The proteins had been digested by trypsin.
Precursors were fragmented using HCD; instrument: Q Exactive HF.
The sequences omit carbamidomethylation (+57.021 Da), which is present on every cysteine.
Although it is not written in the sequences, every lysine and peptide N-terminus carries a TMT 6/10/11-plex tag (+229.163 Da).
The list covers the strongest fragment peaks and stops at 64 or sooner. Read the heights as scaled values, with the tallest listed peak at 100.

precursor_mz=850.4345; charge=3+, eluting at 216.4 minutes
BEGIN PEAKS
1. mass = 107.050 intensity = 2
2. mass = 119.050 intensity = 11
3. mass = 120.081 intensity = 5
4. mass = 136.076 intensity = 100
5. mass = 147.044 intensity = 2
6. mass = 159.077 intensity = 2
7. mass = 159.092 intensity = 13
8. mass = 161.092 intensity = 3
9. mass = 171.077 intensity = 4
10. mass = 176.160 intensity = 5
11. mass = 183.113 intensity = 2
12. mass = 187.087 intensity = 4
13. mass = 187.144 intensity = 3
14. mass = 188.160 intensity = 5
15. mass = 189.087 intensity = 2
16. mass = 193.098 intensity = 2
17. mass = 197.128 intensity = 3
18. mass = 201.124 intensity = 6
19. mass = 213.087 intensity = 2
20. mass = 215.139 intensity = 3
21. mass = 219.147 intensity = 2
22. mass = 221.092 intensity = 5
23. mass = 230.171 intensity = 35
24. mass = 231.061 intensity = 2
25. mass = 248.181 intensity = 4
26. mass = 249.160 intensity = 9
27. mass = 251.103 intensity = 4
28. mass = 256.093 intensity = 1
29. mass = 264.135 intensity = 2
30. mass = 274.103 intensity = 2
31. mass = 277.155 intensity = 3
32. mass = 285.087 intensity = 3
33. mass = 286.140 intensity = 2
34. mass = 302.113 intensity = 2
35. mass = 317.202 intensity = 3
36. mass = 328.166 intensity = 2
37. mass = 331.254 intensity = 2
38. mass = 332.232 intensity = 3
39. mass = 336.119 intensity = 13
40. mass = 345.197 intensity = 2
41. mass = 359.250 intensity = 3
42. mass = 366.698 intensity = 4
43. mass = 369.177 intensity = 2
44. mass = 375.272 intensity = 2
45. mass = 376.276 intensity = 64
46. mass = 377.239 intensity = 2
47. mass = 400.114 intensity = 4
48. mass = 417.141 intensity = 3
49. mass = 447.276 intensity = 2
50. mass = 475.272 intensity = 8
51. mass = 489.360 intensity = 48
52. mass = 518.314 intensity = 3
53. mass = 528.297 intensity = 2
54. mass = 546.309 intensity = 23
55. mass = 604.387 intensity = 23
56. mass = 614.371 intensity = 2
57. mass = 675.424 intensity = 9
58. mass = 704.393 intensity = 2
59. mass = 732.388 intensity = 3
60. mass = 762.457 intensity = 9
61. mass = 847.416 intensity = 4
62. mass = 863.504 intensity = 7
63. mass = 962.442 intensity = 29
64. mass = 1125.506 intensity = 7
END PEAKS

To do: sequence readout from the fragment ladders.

Precursor m/z 850.4345 at 3+ works out to 2548.282 Da neutral mass.

Take water plus a proton (19.018) as the start and read the y series from the C-terminus:
y1 376.276: +357.258 = K(+229.16)
y2 489.360: +113.084 = L/I
y3 604.387: +115.027 = D
y4 675.424: +71.037 = A
y5 762.457: +87.033 = S
y6 863.504: +101.047 = T
Difference between MH+ and the last y ion: 1685.78 = residues left unassigned

The b ions, taken from the N-terminus, build up from a proton (1.007):
b1 317.202: +316.195 = S with the terminal +229.16
b3 475.272: +158.070 = possibly A + S, or G + T
b4 546.309: +71.037 = A
b5 732.388: +186.079 = W
b6 847.416: +115.028 = D
b7 962.442: +115.026 = D
b8 1125.506: +163.064 = Y

Joining the ladders at b 1125.506 and y 863.504: 561.29 = residues left unassigned

From these steps alone: S[158.070 Da]AWDDY[561.29 Da]TSADLK. Mass does not tell L from I, so L stands for either.

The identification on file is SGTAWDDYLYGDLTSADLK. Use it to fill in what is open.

158.070 = GT (calculated 158.069)
561.29 = LYGDL (calculated 561.280)
Total: 2548.274 Da calculated, 2548.282 Da from the precursor.

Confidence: almost certain
Peak labels: 136.076 = immonium Y; 159.077 = internal GT; 159.092 = immonium W; 161.092 = internal TS-CO; 171.077 = internal TS-H2O; 187.144 = internal LT-CO; 189.087 = internal TS; 193.098 = internal YG-CO; 197.128 = internal LT-H2O; 215.139 = internal LT; 221.092 = internal YG; 230.171 = intact tag; 231.061 = internal DD; 249.160 = internal YL-CO; 256.093 = internal SAD-H2O; 274.103 = internal SAD; 277.155 = internal YL; 286.140 = internal GDL; 302.113 = internal WD; 317.202 = b1; 336.119 = internal YGD; 359.250 = y1-NH3; 376.276 = y1; 417.141 = internal WDD; 447.276 = a3; 475.272 = b3; 489.360 = y2; 518.314 = a4; 528.297 = b4-H2O; 546.309 = b4; 604.387 = y3; 675.424 = y4; 704.393 = a5; 732.388 = b5; 762.457 = y5; 847.416 = b6; 863.504 = y6; 962.442 = b7; 1125.506 = b8